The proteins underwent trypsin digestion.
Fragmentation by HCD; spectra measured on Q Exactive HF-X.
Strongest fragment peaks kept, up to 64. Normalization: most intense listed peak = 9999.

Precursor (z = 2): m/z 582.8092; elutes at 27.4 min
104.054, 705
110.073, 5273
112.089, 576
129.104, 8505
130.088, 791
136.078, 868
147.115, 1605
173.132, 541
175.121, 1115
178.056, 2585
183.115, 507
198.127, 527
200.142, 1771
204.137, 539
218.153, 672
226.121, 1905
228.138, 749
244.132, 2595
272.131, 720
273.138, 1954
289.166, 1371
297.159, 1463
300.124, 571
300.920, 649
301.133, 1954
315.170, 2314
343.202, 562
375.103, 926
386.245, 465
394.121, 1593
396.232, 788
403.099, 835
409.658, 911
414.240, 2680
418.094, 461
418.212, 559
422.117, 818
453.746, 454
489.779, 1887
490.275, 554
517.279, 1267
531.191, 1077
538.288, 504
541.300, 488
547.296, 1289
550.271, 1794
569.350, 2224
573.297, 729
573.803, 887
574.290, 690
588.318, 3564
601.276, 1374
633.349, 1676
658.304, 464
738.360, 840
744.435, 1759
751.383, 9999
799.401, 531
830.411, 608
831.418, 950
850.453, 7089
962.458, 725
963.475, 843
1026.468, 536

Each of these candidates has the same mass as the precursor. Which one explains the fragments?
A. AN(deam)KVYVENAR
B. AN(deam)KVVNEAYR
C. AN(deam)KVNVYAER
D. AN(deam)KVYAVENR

Choice D (AN(deam)KVYAVENR). Count of matched b and y ions: 8 for A, 7 for B, 7 for C and 11 for D.

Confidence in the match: confident
Identified fragments: R-17 immonium at 112.089, Y immonium at 136.078, y1 at 175.121, y2 at 289.166, b3-18 at 297.159, b3 at 315.170, int(N(deam)KV) at 343.202, a4 at 386.245, b4-18 at 396.232, b4 at 414.240, y3 at 418.212, y8^2+ at 489.779, y4 at 517.279, y9-18^2+ at 538.288, y9^2+ at 547.296, prec-18^2+ at 573.803, y5 at 588.318, y6 at 751.383, y7 at 850.453